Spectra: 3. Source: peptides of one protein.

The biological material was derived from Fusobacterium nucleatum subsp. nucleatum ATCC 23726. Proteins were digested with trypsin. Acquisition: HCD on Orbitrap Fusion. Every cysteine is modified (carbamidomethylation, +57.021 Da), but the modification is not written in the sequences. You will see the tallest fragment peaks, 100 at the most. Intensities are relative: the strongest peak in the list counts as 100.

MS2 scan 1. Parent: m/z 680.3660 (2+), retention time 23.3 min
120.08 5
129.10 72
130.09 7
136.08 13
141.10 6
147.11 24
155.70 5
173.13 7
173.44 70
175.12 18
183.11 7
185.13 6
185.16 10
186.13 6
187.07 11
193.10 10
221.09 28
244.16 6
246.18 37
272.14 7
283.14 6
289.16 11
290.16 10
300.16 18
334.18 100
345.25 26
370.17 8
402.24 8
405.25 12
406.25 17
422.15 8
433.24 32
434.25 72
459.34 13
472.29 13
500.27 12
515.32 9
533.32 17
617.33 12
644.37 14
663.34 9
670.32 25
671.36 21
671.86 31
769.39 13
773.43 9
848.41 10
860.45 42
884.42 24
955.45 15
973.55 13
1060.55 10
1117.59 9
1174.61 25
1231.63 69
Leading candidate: KGGGSISEEIINR (99%)
Identified fragments: y1 175.12, b2 186.13, y2-17 272.14, b4-17 283.14, y2 289.16, b5-17 370.17, y3 402.24, b6 500.27, y4 515.32, y5 644.37, parent-18^2 671.36, parent-17^2 671.86, y7 860.45, y8 973.55, y9 1060.55, y10 1117.59, y11 1174.61, y12 1231.63

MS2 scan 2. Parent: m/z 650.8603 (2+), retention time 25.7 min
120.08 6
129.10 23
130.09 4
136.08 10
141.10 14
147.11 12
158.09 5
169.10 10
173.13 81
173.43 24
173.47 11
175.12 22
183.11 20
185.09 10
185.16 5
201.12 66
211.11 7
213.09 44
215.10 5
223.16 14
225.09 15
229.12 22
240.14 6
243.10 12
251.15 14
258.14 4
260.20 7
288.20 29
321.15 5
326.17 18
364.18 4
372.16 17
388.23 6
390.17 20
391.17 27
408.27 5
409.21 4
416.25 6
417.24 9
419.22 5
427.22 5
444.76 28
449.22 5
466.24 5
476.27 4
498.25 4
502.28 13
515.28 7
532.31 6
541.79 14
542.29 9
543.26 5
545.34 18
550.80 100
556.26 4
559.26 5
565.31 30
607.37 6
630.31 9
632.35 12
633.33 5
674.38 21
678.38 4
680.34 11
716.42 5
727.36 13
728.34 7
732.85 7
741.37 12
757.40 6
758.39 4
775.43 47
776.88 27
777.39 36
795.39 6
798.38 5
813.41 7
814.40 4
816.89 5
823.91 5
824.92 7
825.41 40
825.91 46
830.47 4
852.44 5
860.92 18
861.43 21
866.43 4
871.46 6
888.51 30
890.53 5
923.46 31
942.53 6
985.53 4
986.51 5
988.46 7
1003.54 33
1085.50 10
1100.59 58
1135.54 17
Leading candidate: SLPDLTEKELR (99%)
Identified fragments: y1-17 158.09, a2 173.13, y1 175.12, b2-18 183.11, int. PD-28 185.09, b2 201.12, int. PD 213.09, int. DL 229.12, int. EK 258.14, y2 288.20, int. LPD 326.17, y6^2 388.23, y3 417.24, y7^2 444.76, b9-18^2 498.25, y8^2 502.28, y9-18^2 541.79, y9-17^2 542.29, y4 545.34, y9^2 550.80, int. PDLTE 556.26, y5 674.38, y6-17 758.39, y6 775.43, y7 888.51, y8-18 985.53, y8-17 986.51, y8 1003.54, y9 1100.59

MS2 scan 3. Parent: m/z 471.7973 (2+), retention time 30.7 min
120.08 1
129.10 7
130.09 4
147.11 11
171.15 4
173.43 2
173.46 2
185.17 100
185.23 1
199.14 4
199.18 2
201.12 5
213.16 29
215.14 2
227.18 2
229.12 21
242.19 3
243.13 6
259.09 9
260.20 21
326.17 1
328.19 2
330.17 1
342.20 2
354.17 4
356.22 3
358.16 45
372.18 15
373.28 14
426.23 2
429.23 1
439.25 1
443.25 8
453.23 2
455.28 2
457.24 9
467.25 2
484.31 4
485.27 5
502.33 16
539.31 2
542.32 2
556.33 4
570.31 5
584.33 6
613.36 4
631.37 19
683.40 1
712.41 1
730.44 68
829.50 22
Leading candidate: IVVEELLK (99%)
Identified fragments: y1-18 129.10, y1-17 130.09, y1 147.11, int. VV-28 171.15, a2 185.17, int. VV 199.14, int. LL-28 199.18, int. VE-28 201.12, b2 213.16, int. EL-28 215.14, int. LL 227.18, int. VE 229.12, y2-18 242.19, int. EL 243.13, int. EE 259.09, y2 260.20, int. VVE 328.19, int. EEL-18 354.17, int. ELL 356.22, int. VEE 358.16, int. EEL 372.18, y3 373.28, y4-18 484.31, y4 502.33, a5 542.32, b5 570.31, y5-18 613.36, y5 631.37, b6 683.40, y6 730.44, y7 829.50

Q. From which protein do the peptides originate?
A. Putative phage tail component domain protein (HMPREF0397_1336, D5RDQ1).

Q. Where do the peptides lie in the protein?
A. KGGGSISEEIINR (206-218), IVVEELLK (302-309), SLPDLTEKELR (344-354).

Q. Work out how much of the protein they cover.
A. Residue count: 32 covered of 370 total (9%).